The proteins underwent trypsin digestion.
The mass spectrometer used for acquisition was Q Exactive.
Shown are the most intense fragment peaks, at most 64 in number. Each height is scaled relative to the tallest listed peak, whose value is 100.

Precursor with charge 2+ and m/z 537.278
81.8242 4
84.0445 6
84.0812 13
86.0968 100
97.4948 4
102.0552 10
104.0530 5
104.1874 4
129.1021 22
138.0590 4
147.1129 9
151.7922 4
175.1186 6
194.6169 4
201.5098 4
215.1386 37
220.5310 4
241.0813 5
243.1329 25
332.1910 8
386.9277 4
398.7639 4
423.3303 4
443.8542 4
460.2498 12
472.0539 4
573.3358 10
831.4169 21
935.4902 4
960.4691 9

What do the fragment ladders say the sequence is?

The precursor sits at m/z 537.278 with charge 2+, so the neutral mass is 1072.541 Da.

y fragments, read from the C-terminus, starting with one water and one proton (19.018):
y1 147.1129: +128.0951 = K
y3 332.1910: +185.0781 = tentatively A + N, or G + Q, order unknown
y(n) 460.2498: +128.0588 = tentatively Q, or A + G, order unknown
y(n) 573.3358: +113.0860 = L/I
y(n) 831.4169: +258.0811 = a gap consistent with E + E
y(n) 960.4691: +129.0522 = E
MH+ - last y ion: 113.08 = L/I

That gives LE<gap 258.0811>L<gap 128.0588><gap 185.0781>K; these steps do not settle the rest. Any L could be I.

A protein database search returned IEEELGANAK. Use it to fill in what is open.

- EE: calculated 258.085, observed 258.0811
- GA: calculated 128.059, observed 128.0588
- NA: calculated 185.080, observed 185.0781
Total: 1072.540 Da calculated, 1072.541 Da from the precursor.

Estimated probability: 99%
Marked peaks: imm(E-H2O) = 84.0445, imm(K-NH3) = 84.0812, imm(L/I) = 86.0968, imm(E) = 102.0552, y1-H2O = 129.1021, y1 = 147.1129, a2 = 215.1386, b2 = 243.1329, y3 = 332.1910, y5 = 460.2498, y6 = 573.3358, y8 = 831.4169, y9 = 960.4691